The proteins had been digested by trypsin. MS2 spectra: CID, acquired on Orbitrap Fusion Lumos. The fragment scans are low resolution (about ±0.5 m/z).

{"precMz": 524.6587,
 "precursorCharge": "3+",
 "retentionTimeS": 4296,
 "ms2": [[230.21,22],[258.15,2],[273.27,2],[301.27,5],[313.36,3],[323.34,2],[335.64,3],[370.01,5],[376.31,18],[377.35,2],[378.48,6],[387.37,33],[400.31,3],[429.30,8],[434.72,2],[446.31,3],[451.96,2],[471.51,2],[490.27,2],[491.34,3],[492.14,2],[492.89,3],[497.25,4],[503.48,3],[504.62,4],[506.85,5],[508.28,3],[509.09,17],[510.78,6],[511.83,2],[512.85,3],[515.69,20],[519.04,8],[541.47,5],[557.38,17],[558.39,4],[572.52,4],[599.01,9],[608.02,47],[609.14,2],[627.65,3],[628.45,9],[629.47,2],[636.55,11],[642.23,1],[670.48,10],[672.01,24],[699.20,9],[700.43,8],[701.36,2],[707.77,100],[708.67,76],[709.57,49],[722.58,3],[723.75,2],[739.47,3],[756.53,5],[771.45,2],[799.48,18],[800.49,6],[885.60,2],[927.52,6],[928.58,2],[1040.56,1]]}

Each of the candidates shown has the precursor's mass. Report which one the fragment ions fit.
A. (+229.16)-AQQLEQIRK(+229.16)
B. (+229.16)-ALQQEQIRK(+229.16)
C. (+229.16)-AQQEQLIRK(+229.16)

Answer: A ((+229.16)-AQQLEQIRK(+229.16)). A count of matched b and y ions gives 15 for A, 12 for B and 11 for C.

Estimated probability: 99%
Interpreted peaks:
- 387.37: y4++
- 799.48: b5
- 376.31: y1
- 557.38: b3
- 636.55: y8++
- 670.48: b4
- 628.45: y3-NH3
- 599.01: b8++
- 429.30: b2
- 927.52: b6
- 800.49: b5 13C
- 756.53: y4-NH3
- 301.27: b1
- 572.52: y7++
- 558.39: b3 13C
- 508.28: y6++
- 400.31: b5++
- 629.47: y3-NH3 13C
- 451.96: y5++
- 928.58: b6 13C
- 377.35: y1 13C